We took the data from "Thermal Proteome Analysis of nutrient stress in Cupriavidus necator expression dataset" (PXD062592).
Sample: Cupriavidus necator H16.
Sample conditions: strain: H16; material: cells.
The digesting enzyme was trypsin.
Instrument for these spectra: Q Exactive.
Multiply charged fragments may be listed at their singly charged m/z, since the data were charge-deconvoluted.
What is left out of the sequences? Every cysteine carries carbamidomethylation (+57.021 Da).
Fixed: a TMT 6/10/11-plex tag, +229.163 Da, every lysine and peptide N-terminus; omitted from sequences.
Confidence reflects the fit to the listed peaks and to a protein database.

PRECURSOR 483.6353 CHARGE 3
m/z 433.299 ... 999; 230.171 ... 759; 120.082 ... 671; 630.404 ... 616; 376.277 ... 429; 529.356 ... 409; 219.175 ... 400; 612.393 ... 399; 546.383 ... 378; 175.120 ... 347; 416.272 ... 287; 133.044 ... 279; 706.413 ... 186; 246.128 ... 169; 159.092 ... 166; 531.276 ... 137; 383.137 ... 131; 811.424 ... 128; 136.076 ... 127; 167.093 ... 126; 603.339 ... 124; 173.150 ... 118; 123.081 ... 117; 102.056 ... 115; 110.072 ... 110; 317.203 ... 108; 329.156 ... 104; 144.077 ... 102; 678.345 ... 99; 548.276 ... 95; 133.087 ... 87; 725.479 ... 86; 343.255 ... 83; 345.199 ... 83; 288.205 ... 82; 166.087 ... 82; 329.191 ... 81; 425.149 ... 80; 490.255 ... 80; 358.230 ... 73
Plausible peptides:
1. SVLTICLGK	99%
Modified residues: only the fixed ones
Molecular formula: C59[13C]8H119N13[15N]2O17S
Calculated monoisotopic mass: 1447.8838 Da
Explained intensity: 55%
Bonds covered: 8 of 8
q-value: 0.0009
Source protein: dCTP deaminase (dcd, Q0K7L4)
Location: 103-111
Species: Cupriavidus necator
Matched peaks:
376.28: y1 +K
433.30: y2 +G
546.38: y3 +L
706.41: y4 +C
317.20: b1 +S
416.27: b2 +V
529.36: b3 +L
630.40: b4 +T
345.20: y4-NH3 2+
612.39: b4-H2O
725.48: b5-H2O
133.04: imm(C(cam))
230.17: intact tag